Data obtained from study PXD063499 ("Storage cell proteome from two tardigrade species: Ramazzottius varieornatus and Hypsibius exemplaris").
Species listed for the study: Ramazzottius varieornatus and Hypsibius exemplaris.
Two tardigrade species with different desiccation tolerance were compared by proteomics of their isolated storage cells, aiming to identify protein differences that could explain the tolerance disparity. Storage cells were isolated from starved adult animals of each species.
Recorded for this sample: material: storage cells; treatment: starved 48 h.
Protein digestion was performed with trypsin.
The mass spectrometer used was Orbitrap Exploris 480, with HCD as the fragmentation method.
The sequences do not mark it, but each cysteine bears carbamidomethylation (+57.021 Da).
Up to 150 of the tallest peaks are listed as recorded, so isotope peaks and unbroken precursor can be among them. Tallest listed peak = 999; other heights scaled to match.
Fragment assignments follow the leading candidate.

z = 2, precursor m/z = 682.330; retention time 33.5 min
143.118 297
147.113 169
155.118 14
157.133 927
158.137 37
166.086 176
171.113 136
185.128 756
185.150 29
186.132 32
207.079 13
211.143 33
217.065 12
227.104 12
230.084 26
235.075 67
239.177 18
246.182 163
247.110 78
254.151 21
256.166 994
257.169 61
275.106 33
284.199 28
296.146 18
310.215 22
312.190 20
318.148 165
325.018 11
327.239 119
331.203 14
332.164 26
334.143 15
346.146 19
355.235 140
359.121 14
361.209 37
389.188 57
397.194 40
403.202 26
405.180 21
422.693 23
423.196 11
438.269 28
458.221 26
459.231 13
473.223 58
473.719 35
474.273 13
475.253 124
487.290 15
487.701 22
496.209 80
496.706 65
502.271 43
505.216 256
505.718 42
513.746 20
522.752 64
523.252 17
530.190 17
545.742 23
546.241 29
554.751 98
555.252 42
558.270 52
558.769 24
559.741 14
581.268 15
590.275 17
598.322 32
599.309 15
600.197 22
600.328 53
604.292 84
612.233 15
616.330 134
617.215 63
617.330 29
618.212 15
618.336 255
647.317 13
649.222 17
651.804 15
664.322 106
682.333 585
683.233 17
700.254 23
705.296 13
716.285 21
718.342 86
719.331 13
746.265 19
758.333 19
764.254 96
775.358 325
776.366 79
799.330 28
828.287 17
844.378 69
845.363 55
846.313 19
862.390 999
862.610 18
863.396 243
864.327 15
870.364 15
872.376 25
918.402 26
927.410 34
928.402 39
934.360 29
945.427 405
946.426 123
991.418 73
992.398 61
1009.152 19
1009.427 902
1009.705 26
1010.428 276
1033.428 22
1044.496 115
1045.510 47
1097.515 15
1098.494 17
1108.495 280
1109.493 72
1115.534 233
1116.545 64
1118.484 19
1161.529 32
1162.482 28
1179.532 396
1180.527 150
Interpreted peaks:
143.118: internal-AV-CO
147.113: y1+
157.133: a2+
158.137: a2+ iso1
171.113: internal-AV
185.128: b2+
186.132: b2+ iso1
207.079: internal-M(ox)S-CO
217.065: internal-M(ox)S-H2O
235.075: internal-M(ox)S
246.182: y2+
247.110: internal-VM(ox)
256.166: b3+
257.169: b3+ iso1
284.199: internal-IAV
318.148: internal-AVM(ox)
327.239: a4+
334.143: internal-VM(ox)S
355.235: b4+
359.121: internal-END
361.209: y3+
405.180: internal-AVM(ox)S
422.693: y8-H2O++
423.196: y8-H2O++ iso1
438.269: b5-CH4SO+
458.221: y4-NH3+
474.273: a5+
475.253: y4+
496.209: y9-H2O++
496.706: y9-H2O++ iso1
502.271: b5+
505.216: y9++
505.718: y9++ iso1
522.752: y10-CH4SO++
523.252: y10-CH4SO++ iso1
545.742: y10-H2O++
546.241: y10-NH3++
554.751: y10++
555.252: y10++ iso1
558.270: y11-CH4SO++
558.769: y11-CH4SO++ iso1
581.268: y11-H2O++
590.275: y11++
604.292: y5+
682.333: precursor++
718.342: y6+
758.333: y7-NH3+
775.358: y7+
776.366: y7+ iso1
844.378: y8-H2O+
845.363: y8-NH3+
862.390: y8+
863.396: y8+ iso1
872.376: b9-NH3+
945.427: y9-CH4SO+
946.426: y9-CH4SO+ iso1
991.418: y9-H2O+
992.398: y9-NH3+
1009.427: y9+
1010.428: y9+ iso1
1044.496: y10-CH4SO+
1108.495: y10+
1109.493: y10+ iso1
1115.534: y11-CH4SO+
1116.545: y11-CH4SO+ iso1
1118.484: b11+
1161.529: y11-H2O+
1179.532: y11+
1180.527: y11+ iso1
Sequences that fit:
  AIAVM(ox)SGNENDVK - secure, 99%
PTMs: oxidation on M5 | Elemental formula: C55H94N16O22S | Calculated mass: 1362.6449 Da | Intensity explained: 83% | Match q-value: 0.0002 | From protein: SOD_CuZN7 (RvY_04934-1, A0A1D1UTE0) | Residues: 63-75